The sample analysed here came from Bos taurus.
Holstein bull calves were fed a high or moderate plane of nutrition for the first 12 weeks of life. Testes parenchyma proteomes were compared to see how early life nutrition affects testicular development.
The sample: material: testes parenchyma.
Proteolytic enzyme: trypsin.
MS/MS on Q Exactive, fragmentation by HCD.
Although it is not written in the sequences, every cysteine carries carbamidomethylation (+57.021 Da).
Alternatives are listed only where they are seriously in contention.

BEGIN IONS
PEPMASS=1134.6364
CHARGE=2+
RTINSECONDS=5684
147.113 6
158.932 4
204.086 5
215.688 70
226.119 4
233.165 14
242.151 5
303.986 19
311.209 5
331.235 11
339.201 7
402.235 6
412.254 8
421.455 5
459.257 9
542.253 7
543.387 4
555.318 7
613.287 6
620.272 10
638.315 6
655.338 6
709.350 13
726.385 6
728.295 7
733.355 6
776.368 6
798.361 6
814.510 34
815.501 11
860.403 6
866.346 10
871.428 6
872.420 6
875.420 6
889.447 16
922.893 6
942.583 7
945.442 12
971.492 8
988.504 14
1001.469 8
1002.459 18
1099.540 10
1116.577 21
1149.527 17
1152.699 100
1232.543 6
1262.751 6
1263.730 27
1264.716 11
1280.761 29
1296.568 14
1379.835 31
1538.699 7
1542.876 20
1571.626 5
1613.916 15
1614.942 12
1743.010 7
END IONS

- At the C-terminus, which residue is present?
  Lysine, i.e. K.

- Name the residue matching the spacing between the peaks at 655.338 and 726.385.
  That is a gap of 71.047, so it matches alanine (A) (residue mass 71.037).

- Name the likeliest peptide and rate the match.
  #1 IGLQNEAYVQPIQPSSLVALK (99%)

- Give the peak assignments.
  1152.699 = y(11); 814.510 = y(8); 1379.835 = y(13); 1280.761 = y(12); 1263.730 = y(12)-NH3; 1116.577 = b(10); 1542.876 = y(14); 889.447 = b(8); 1613.916 = y(15); 988.504 = b(9); 709.350 = b(7)-NH3; 331.235 = y(3); 1099.540 = b(10)-NH3; 971.492 = b(9)-NH3; 412.254 = b(4); 339.201 = QPI internal; 555.318 = PSSLVA internal; 655.338 = b(6); 871.428 = b(8)-H2O; 638.315 = b(6)-NH3; 1262.751 = y(12)-H2O; 726.385 = b(7); 872.420 = b(8)-NH3; 147.113 = y(1); 242.151 = LQ internal; 543.387 = y(5); 226.119 = QP internal

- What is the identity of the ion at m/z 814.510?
  It is y(8) at m/z 814.510: the last 8 residues (PSSLVALK), charge 1+.

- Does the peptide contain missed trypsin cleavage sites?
  None present.